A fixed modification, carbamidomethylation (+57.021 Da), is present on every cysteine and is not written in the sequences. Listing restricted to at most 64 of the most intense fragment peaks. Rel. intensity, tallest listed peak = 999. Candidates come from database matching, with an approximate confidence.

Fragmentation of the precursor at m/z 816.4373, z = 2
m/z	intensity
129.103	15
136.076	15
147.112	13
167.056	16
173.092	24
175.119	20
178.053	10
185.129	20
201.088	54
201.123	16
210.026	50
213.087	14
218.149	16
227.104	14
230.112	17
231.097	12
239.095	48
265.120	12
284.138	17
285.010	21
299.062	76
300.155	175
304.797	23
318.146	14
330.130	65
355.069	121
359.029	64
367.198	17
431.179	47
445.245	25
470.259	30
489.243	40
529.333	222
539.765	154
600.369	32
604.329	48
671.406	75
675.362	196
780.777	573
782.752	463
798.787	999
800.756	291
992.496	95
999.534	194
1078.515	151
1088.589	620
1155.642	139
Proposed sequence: LADIGVAM[Oxidation]GIAGTEVAK
How sure: very likely, 90%
Modifications: oxidation on M8; Theoretical neutral mass: 1630.8600 Da; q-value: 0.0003; From protein: P-type Ca(2+) transporter (CHLRE_05g242350v5, A0A2K3DSH1); Location: 739-755; Protein's organism: Chlamydomonas reinhardtii
Peak identities: 147.112: y1, 218.149: y2, 604.329: y6, 675.362: y7, 992.496: y10, 185.129: b2, 300.155: b3, 470.259: b5, 129.103: y1-H2O, 201.123: y2-NH3

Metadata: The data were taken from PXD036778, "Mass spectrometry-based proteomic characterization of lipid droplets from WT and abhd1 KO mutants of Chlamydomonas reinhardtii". The sample material stems from Chlamydomonas reinhardtii. Conditions of this sample: material: isolated lipid droplets; treatment: nitrogen starvation; genotype: abhd1-2 knockout. Enzyme: trypsin. The instrument was Q Exactive HF.